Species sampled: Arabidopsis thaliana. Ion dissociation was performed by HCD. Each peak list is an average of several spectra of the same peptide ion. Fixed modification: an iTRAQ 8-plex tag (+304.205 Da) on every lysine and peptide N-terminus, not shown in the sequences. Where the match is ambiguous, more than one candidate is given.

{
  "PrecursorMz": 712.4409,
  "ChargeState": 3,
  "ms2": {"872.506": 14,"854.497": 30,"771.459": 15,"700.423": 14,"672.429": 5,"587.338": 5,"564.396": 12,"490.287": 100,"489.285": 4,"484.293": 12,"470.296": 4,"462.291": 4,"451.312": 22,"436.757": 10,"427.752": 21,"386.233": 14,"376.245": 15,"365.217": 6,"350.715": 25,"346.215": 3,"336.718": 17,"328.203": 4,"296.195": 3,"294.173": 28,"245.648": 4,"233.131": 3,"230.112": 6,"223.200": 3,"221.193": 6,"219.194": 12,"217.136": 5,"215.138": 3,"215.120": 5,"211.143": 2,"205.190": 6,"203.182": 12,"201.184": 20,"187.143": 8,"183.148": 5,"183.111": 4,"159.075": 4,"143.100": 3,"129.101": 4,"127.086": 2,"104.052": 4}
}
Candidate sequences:
  ANPLATILSAAMLLK - almost certain, 99%
Chemical formula: C83[13C]14H171N23[15N]2O25S
Calculated monoisotopic mass: 2134.3009 Da
Stretches of unproven order: I7-L13
Ion assignments: 451.312 (y1), 564.396 (y2), 376.245 (b1), 490.287 (b2), 587.338 (b3), 700.423 (b4), 771.459 (b5), 872.506 (b6), 854.497 (b6-H2O), 462.291 (a2), 672.429 (a4), 159.075 (internal-SA), 183.148 (internal-PL-CO), 187.143 (internal-TI-CO), 211.143 (internal-PL), 215.138 (internal-TI), 230.112 (internal-SAA), 104.052 (Imm-M)